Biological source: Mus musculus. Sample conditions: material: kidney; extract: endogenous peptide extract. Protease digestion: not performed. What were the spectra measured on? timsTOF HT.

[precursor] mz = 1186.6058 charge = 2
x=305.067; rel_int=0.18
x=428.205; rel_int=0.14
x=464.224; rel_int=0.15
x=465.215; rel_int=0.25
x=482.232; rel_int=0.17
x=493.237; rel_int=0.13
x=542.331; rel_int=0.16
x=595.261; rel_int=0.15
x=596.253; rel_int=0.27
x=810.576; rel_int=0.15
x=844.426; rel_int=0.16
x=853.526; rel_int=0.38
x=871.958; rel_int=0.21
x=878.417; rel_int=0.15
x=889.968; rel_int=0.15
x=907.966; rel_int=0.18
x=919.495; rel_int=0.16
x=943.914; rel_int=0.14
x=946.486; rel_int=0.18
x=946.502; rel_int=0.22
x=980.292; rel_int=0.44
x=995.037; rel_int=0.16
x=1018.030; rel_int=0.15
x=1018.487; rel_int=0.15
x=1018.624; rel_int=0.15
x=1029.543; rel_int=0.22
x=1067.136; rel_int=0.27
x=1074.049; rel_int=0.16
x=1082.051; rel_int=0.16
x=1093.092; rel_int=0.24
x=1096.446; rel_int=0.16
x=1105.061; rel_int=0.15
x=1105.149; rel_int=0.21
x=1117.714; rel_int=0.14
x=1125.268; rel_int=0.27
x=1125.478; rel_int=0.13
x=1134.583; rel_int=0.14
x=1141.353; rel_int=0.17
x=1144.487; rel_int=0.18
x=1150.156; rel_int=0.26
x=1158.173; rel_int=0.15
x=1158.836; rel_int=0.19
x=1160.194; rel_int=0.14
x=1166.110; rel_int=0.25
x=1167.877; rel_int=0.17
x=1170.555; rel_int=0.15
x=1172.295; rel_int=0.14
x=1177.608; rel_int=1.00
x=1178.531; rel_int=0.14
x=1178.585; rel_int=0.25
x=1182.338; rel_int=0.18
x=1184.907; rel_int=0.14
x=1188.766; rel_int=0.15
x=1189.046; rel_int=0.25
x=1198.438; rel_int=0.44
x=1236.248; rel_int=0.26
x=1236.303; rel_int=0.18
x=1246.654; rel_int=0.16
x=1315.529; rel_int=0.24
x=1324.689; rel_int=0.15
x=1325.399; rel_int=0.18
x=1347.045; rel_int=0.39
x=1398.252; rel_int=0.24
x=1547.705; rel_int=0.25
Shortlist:
  QPNAAPLQVSRGLSASTVDLSSSS, 60%
  anything else, 40%
Observed mass: 2371.197 Da
Annotated peaks:
595.261  y6
1074.049  y22(2+)
482.232  b5
919.495  b9
464.224  b5-18
465.215  b5-17
995.037  b20-17(2+)
1082.051  b22-17(2+)
1177.608  p-18(2+)